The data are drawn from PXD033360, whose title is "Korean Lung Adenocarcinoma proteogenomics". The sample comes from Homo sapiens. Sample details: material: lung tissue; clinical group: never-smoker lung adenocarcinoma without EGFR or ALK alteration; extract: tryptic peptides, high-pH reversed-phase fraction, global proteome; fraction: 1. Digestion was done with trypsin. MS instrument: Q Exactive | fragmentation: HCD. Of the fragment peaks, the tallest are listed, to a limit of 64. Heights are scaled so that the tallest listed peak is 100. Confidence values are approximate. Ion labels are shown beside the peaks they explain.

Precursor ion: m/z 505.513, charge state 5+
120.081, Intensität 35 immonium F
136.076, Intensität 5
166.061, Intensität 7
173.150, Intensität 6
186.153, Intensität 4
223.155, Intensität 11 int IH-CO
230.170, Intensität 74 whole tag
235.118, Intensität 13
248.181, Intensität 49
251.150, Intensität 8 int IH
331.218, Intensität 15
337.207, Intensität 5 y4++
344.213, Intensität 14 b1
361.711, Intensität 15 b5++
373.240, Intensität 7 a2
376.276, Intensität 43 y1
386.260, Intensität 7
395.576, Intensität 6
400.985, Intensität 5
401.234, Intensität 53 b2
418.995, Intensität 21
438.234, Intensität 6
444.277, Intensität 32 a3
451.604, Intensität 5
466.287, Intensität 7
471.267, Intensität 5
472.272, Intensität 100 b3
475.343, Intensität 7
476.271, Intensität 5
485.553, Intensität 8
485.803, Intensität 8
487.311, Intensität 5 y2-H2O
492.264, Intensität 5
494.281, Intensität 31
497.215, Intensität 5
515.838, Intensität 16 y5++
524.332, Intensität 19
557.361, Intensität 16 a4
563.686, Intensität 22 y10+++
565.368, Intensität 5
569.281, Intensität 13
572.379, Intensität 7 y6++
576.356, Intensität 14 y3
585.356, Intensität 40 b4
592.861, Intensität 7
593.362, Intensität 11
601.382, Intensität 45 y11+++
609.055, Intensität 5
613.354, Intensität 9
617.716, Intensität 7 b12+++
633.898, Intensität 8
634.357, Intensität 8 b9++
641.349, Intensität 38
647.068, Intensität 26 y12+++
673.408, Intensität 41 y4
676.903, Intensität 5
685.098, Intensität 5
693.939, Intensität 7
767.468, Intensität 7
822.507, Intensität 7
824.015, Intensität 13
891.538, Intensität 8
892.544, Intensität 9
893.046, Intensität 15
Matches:
1) [+229.1629]-NGAIHIFREIIK[+229.1629]PAEK[+229.1629] (secure, 99%)
Modifications: a TMT 6/10/11-plex tag on the N-terminus, a TMT 6/10/11-plex tag on K12 and a TMT 6/10/11-plex tag on K16; Formula: C108[13C]12H198N27[15N]3O28; Matched intensity: 61%; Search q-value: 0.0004; Protein's organism: Homo sapiens; Residues whose order the peaks leave open: F7-E9, A14-E15